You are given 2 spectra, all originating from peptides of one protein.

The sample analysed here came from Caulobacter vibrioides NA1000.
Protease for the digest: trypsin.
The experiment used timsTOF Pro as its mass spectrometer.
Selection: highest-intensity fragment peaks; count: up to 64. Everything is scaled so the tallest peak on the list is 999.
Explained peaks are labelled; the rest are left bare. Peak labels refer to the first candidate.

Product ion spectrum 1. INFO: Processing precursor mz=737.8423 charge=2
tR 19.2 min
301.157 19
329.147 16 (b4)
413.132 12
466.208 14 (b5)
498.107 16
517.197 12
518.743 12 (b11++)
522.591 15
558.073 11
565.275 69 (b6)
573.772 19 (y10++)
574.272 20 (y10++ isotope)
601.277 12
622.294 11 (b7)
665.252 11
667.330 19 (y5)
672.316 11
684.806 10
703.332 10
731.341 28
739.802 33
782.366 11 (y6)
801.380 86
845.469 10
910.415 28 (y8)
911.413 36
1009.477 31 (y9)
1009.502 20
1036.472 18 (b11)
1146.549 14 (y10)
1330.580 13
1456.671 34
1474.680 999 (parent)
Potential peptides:
1) AGAEHVGADDLYEK (confident, 99%)

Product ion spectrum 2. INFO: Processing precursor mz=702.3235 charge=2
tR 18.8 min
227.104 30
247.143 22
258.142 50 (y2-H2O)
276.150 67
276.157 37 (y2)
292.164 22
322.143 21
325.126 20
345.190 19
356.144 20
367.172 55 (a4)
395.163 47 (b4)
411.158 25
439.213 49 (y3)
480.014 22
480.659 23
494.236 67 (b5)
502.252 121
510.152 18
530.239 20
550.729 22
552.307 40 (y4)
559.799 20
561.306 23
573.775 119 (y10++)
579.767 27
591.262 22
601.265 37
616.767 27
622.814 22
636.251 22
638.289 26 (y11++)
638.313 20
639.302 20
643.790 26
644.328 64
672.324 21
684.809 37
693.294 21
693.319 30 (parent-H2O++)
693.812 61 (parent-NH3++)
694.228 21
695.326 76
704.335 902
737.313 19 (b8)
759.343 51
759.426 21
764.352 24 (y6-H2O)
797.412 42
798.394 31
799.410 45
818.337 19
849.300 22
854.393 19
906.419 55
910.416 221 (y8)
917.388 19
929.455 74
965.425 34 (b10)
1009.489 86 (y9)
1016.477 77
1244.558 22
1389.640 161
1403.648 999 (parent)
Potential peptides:
1) GAEHVGADDLYEK (confident, 99%)

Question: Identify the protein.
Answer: Large ribosomal subunit protein uL1 (rplA, B8H0P3).

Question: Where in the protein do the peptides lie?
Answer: AGAEHVGADDLYEK (88-101), GAEHVGADDLYEK (89-101).

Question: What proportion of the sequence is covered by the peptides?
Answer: Coverage = 14/229 residues = 6%.